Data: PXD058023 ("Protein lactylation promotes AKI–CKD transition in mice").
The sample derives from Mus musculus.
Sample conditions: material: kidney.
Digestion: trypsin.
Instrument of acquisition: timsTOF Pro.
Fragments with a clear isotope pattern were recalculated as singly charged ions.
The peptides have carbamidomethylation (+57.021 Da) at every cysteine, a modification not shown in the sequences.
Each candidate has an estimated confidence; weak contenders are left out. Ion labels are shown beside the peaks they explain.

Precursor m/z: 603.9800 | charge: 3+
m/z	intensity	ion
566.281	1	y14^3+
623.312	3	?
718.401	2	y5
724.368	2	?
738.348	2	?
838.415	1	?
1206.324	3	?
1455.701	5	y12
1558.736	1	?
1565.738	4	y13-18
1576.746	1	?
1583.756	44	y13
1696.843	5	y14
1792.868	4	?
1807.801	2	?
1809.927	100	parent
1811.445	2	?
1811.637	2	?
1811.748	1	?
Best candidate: LIQSHPESAEDLK[hydroxyisobutyryl]EK (30%); else LIQSHPESAEDLKEK[hydroxyisobutyryl] (10%)
Measured neutral mass: 1808.918 Da